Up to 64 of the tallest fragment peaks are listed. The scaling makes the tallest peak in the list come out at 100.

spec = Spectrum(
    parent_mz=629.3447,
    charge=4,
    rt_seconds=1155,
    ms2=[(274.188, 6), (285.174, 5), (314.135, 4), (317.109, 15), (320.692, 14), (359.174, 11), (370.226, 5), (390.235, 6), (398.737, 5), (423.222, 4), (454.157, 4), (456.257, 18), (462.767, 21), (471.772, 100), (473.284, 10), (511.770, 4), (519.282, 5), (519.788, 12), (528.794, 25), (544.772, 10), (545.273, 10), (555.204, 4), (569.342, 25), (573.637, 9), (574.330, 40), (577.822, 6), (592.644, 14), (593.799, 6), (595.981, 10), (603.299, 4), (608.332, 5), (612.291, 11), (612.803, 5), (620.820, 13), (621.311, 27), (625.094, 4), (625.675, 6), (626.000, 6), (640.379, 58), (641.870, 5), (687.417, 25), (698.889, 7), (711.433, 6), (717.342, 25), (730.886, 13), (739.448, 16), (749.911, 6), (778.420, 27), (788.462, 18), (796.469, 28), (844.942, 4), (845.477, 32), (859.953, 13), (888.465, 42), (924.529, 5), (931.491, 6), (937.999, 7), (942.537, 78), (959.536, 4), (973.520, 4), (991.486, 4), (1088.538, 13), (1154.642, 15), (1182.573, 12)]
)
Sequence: RGEIIAVGYGSEKPLVKPDDTAAK [0.99]
Theoretical neutral mass: 2513.3490 Da
Explained intensity: 40%
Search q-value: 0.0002
From protein: OmpA family protein (MXAN_5164, Q1D206)
Protein positions: 135-158
Protein's organism: Myxococcus xanthus
Measured neutral mass: 2513.350 Da
Residues whose order the peaks leave open: R1-I4, S11-E12, P14-V16, P18-D20, T21-K24
Explained peaks: {"640.38": "b6", "888.47": "y17 2+", "796.47": "b8", "778.42": "y15 2+", "717.34": "y7", "569.34": "b5", "456.26": "b4", "739.45": "b7", "1154.64": "y11", "320.69": "b6 2+", "592.64": "y17 3+", "859.95": "y16 2+", "359.17": "y7 2+", "573.64": "y16 3+", "938.00": "y18 2+", "577.82": "y11 2+", "390.24": "y4", "749.91": "y14 2+", "519.28": "y15 3+", "370.23": "b7 2+", "398.74": "b8 2+", "641.87": "y12 2+", "285.17": "b5 2+", "959.54": "b9", "973.52": "y19 2+", "423.22": "y8 2+", "625.09": "parent-NH3 4+"}

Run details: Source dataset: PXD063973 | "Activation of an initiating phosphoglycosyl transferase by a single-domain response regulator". Material from Myxococcus xanthus DK 1622 was analysed. Protein cleavage by trypsin. Setup: Orbitrap Exploris 480, HCD.